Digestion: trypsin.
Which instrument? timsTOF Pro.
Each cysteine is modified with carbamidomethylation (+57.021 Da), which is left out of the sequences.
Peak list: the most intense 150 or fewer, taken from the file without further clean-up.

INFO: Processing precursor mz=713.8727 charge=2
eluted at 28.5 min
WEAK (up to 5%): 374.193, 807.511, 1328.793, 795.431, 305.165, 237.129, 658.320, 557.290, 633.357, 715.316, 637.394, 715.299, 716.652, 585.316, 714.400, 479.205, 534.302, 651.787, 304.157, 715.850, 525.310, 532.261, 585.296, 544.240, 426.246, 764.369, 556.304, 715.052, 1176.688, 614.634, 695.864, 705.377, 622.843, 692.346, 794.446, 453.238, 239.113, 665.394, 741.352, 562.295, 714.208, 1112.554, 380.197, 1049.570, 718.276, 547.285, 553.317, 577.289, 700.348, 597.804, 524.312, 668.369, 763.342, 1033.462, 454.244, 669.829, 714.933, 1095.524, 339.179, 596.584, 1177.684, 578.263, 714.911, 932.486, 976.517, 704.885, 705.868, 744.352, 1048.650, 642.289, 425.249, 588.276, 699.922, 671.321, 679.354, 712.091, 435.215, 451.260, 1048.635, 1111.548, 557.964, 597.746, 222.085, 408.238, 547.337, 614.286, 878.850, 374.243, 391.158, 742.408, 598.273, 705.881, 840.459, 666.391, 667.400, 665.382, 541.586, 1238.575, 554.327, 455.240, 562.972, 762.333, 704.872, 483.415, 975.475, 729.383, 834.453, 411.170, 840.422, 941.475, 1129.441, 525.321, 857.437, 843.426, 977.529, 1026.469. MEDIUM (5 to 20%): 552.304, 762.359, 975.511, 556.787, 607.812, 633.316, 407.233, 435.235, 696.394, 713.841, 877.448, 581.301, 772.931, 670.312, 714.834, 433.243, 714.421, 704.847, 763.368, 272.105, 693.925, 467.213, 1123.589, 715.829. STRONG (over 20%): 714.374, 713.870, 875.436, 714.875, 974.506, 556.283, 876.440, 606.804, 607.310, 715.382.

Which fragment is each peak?
714.374 (precursor(2+) M+1) | 713.870 (precursor(2+)) | 875.436 (y7) | 974.506 (y8) | 556.283 (y9(2+)) | 876.440 (y7 M+1) | 606.804 (y10(2+)) | 607.310 (y10(2+) M+1) | 552.304 (b5) | 762.359 (y6) | 975.511 (y8 M+1) | 556.787 (y9(2+) M+1) | 607.812 (y10(2+) M+2) | 633.316 (y5) | 435.235 (b4-H2O) | 877.448 (y7 M+2) | 763.368 (y6 M+1) | 1123.589 (b10) | 557.290 (y9(2+) M+2) | 637.394 (a6) | 534.302 (b5-H2O) | 304.157 (y2) | 532.261 (y4) | 764.369 (y6 M+2) | 705.377 (precursor-NH3(2+)) | 794.446 (b7) | 453.238 (b4) | 239.113 (internal TH) | 665.394 (b6) | 562.295 (b10(2+)) | 1112.554 (y9 M+1) | 547.285 (y9-H2O(2+)) | 597.804 (y10-H2O(2+)) | 524.312 (a5) | 976.517 (y8 M+2) | 704.885 (precursor-H2O(2+)) | 744.352 (y6-H2O) | 451.260 (internal LTHV) | 1111.548 (y9) | 705.881 (precursor-NH3(2+) M+1) | 857.437 (y7-H2O) | 977.529 (y8 M+3)

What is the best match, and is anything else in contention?
1. TLTHVLETVEQ(+0.98)R	firm

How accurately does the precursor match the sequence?
The error is -10.9 ppm, given a calculated m/z of 713.8805.

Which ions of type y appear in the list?
y2, y4, y5, y6, y7, y8, y9 and y10.

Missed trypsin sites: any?
It has none.